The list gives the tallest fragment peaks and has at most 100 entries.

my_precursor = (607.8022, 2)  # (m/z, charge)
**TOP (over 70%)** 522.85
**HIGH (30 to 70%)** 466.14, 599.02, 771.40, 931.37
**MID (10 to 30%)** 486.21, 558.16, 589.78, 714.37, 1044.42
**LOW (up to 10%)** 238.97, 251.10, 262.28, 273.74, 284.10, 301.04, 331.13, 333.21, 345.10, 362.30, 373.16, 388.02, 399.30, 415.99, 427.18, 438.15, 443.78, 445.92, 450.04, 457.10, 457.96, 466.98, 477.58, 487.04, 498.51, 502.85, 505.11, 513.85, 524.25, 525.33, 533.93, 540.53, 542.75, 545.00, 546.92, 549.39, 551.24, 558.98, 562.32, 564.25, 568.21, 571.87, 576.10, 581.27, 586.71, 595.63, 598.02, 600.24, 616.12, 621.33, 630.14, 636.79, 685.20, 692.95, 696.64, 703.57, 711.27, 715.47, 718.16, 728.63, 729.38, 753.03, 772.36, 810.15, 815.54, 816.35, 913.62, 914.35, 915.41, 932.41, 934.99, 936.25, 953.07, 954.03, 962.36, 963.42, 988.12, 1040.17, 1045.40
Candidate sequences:
  VAIC(+57.02)GDLSHSR | 99%
Mods: carbamidomethylation on C4
Chemical formula: C49H83N17O17S
Bond coverage: 9 of 10
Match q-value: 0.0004
From protein: Aspartate carbamoyltransferase (pyrB, A0A2T5IL26)
Residues: 163-173
Assigned peaks: 262.28 is y2, 399.30 is y3, 486.21 is y4, 714.37 is y6, 771.40 is y7, 931.37 is y8, 466.14 is y8^2, 1044.42 is y9, 522.85 is y9^2, 558.16 is y10^2, 284.10 is b3, 616.12 is b6, 729.38 is b7, 513.85 is y9-18^2, 711.27 is b7-18, 599.02 is parent-18^2, 487.04 is y4 M+1, 715.47 is y6 M+1, 772.36 is y7 M+1, 932.41 is y8 M+1, 1045.40 is y9 M+1

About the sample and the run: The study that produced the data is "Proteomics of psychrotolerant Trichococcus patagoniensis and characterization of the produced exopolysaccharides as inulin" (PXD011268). The sample was sourced from Trichococcus patagoniensis. The digesting enzyme was trypsin. Acquired on LTQ Orbitrap with CID. Fragments were measured at unit resolution, so match them within 0.5 m/z.